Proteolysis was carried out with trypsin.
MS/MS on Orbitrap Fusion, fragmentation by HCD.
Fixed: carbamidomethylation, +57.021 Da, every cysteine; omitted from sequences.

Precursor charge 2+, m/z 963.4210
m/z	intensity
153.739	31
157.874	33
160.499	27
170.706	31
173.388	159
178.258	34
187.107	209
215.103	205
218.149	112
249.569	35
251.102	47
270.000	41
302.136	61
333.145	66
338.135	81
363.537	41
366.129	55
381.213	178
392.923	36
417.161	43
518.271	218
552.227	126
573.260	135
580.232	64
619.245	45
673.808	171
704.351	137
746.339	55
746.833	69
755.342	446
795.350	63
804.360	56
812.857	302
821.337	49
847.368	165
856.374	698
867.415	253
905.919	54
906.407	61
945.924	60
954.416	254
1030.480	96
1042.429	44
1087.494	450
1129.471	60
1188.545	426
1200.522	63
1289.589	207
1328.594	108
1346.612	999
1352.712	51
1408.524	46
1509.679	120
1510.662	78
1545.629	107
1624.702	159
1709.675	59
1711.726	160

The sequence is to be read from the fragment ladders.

In neutral form, the 2+ precursor at m/z 963.4210 has a mass of 1924.827 Da.

Reading the y ions from the C-terminus, with water plus a proton (19.018) as the start:
y2 218.149: +199.131 = a gap that could be A + K
y3 381.213: +163.064 = Y
y4 518.271: +137.058 = H
y5 704.351: +186.080 = W
y6 867.415: +163.064 = Y
y7 1030.480: +163.065 = Y
y8 1087.494: +57.014 = G
y9 1188.545: +101.051 = T
y10 1289.589: +101.044 = T
y11 1346.612: +57.023 = G
y12 1509.679: +163.067 = Y
y13 1624.702: +115.023 = maybe D
y14 1711.726: +87.024 = S
Spacing between the final y ion and MH+: 214.11 = a gap that could be D + V

From a start of one proton (1.007), the b ions read from the N-terminal end:
b2 215.103: +214.096 = a gap that could be D + V
b3 302.136: +87.033 = S
b4 417.161: +115.025 = maybe D
b5 580.232: +163.071 = Y
b 1545.629: +965.397 = a gap, not read here
Final b -> MH+ less water: 362.20 = a gap, not read here

The steps fix {214.096}S{115.025}YGTTGYYWHY{199.131}, where a mass stands for residues that they leave open.

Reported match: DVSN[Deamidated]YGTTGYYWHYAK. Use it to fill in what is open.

- DV: calculated 214.095, observed 214.096
- N[Deamidated]: calculated 115.027, observed 115.025
- AK: calculated 199.132, observed 199.131
The peptide's calculated mass is 1924.827 Da.

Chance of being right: 0.99
Peak labels:
187.107  a_2
215.103  b_2
218.149  y_2
302.136  b_3
366.129  internal SN[Deamidated]Y
381.213  y_3
417.161  b_4
518.271  y_4
552.227  a_5
580.232  b_5
673.808  y_11^2
704.351  y_5
746.339  y_12-H2O^2
746.833  y_12-NH3^2
755.342  y_12^2
812.857  y_13^2
821.337  b_8-H2O
847.368  y_14-H2O^2
856.374  y_14^2
867.415  y_6
954.416  precursor-H2O^2
1030.480  y_7
1087.494  y_8
1188.545  y_9
1289.589  y_10
1328.594  y_11-H2O
1346.612  y_11
1509.679  y_12
1545.629  b_13
1624.702  y_13
1711.726  y_14